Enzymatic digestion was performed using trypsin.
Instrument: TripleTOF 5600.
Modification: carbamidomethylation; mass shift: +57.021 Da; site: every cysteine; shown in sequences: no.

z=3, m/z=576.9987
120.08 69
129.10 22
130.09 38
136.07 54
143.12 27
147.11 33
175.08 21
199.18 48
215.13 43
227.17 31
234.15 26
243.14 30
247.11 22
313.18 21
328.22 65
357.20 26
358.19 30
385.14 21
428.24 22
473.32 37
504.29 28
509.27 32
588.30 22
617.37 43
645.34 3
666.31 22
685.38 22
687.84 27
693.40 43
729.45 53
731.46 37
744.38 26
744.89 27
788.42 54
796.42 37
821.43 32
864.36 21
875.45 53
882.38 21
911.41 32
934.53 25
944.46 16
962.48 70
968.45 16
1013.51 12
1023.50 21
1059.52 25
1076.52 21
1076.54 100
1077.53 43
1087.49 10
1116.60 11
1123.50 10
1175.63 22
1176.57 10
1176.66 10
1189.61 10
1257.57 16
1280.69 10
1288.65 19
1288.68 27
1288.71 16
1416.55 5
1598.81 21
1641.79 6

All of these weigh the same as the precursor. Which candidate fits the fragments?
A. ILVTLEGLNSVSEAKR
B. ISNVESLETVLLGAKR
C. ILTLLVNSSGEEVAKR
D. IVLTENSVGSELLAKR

C fits best.

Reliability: confident
Peak annotations:
y10+ 1076.54
y9+ 962.48
b3+ 328.22
y7+ 788.42
y8+ 875.45
a2+ 199.18
y4+ 473.32
b2+ 227.17
y12+ 1288.68
y6-H2O++ 357.20
y10-NH3+ 1059.52
y11++ 588.30
y9-H2O+ 944.46